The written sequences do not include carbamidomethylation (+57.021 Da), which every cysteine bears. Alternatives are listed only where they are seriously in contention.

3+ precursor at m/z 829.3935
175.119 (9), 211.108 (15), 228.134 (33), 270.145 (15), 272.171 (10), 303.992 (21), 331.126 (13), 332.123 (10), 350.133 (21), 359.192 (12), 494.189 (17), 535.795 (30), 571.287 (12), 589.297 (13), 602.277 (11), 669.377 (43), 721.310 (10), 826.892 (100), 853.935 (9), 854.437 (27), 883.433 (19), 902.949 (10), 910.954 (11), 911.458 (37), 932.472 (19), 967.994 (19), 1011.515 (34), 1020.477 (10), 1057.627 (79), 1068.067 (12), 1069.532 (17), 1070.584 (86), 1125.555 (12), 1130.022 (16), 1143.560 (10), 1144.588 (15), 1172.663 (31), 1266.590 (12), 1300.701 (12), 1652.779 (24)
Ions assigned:
* 175.12 = y1
* 211.11 = b2-17
* 228.13 = b2
* 331.13 = int(QSD)
* 494.19 = int(SDQY)
* 721.31 = b6
* 826.89 = y14^2
* 883.43 = y15^2
* 932.47 = y8
* 1020.48 = y17-17^2
* 1069.53 = y9
* 1130.02 = y19^2
* 1652.78 = y14
Rank 1: VQSDQYIPEEDIHGEIDTIER, probability 0.90
Precursor mass error: -0.9 ppm
Intensity explained: 33%
Bonds covered: 6 of 20
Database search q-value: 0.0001
Protein match: MICAL-like protein 1 (MICALL1, E1BBG2)
Location: 663-683
Neutral mass: 2485.159 Da
Residues the ladder does not order: V1-Q2, S3-Y6, P8-I12, G14-E20

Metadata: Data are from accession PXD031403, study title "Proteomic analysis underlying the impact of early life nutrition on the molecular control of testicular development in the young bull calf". Species of origin: Bos taurus. Sample conditions: material: testes parenchyma. The protein sample was treated with trypsin for digestion. Instrument and fragmentation method: Q Exactive, HCD.